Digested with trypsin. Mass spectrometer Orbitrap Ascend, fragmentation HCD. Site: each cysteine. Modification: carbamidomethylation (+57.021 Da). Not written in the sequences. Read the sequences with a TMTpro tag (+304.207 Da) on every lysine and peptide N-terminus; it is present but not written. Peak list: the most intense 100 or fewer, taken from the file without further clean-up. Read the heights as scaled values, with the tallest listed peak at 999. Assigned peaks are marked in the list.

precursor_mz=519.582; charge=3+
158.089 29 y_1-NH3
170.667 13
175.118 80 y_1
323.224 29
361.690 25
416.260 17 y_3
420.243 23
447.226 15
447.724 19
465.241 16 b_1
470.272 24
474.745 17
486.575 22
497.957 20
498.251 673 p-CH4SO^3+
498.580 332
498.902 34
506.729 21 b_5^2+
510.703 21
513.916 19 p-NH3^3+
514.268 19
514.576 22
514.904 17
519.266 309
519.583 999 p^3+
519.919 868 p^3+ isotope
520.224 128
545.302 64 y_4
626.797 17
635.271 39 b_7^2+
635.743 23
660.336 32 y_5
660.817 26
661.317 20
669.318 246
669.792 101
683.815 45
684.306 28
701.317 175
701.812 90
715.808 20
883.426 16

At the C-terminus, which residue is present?
Arginine (R).

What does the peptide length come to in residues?
9 residues in total.

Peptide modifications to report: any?
Yes. What should be reported: oxidation on M4.

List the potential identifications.
CREM(ox)DEQIR
Estimated confidence: almost certain
Alternative assignments: none

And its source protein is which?
Isoform 2 of Tropomyosin alpha-3 chain (TPM3, P06753-2, Homo sapiens), residues 154 to 162 (not unique: other genes encoding it, 2).

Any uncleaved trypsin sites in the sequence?
1; cleavage was missed after R2.

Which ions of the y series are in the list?
y1, y3, y4 and y5.

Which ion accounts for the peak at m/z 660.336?
It is y_5 at m/z 660.336: the last 5 residues (DEQIR), charge 1+.